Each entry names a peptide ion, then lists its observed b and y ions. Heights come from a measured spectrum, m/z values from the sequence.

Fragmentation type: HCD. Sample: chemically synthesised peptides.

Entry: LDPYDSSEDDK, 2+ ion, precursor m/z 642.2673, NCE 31
147.113 5 y1
229.118 11 b2
262.140 13 y2
377.167 4 y3
506.209 3 y4
528.212 100 y9²⁺
585.725 5 y10²⁺
593.241 5 y5
680.273 15 y6
795.300 40 y7
958.364 30 y8
1055.416 32 y9
1170.443 2 y10

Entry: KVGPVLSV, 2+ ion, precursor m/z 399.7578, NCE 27
118.086 45 y1
205.118 100 y2
228.171 4 b2
285.192 3 b3
318.202 5 y3
382.245 7 b4
481.313 53 b5
594.397 77 b6
681.429 42 b7

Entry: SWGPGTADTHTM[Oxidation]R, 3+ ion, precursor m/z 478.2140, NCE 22
175.119 1 y1
274.119 20 b2
322.154 1 y2
331.140 3 b3
423.202 1 y3
424.190 1 y7²⁺
474.714 2 y8²⁺
503.225 3 y9²⁺
551.751 19 y10²⁺
560.261 1 y4
580.262 100 y11²⁺
661.309 1 y5
673.301 1 y12²⁺
776.336 2 y6
847.373 1 y7
1005.442 1 y9